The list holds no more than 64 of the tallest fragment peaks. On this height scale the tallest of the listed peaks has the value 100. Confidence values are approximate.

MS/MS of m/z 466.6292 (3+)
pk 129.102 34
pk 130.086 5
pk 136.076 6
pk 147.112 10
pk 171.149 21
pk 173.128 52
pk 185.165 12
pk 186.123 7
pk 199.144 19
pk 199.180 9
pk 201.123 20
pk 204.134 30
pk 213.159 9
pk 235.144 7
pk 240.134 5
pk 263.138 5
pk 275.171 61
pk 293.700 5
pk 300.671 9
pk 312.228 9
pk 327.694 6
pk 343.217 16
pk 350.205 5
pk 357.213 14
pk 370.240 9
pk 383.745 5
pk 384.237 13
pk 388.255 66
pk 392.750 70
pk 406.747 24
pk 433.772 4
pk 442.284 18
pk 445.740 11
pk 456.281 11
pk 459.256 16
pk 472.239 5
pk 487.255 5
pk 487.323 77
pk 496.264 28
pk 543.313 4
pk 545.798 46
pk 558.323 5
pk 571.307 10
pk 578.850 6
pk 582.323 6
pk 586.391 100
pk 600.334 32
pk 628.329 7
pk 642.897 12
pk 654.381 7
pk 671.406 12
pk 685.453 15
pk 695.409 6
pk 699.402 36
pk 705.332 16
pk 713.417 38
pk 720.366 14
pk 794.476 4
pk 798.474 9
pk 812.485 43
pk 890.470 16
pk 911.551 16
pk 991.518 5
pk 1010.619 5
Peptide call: IKKDDLVVVIAGK
Confidence: 0.99
PTMs: none
Chemical formula: C64H116N16O18
Monoisotopic mass: 1396.8654 Da
Backbone bonds with an ion: 10 of 12
Neutral mass: 1396.866 Da
Identified fragments:
y(1)-H2O 129.102
y(1)-NH3 130.086
y(1) 147.112
internal VV-CO 171.149
internal LV-CO 185.165
y(2)-H2O 186.123
internal VV 199.144
y(2) 204.134
internal LV 213.159
y(3) 275.171
y(6)++ 293.700
b(5)++ 300.671
internal LVV 312.228
b(6)++ 357.213
y(4) 388.255
b(7)++ 406.747
b(8)++ 456.281
internal KDDL 472.239
y(5) 487.323
y(11)++ 578.850
b(5)-H2O 582.323
y(6) 586.391
b(5) 600.334
y(12)++ 642.897
y(7) 685.453
b(6)-H2O 695.409
b(6) 713.417
b(7)-H2O 794.476
b(7) 812.485
b(8) 911.551
b(9) 1010.619

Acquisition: Conditions of this sample: material: cell lysate; treatment: vehicle (DMSO); time: 4 h. Protein cleavage by trypsin. The instrument was Orbitrap Fusion.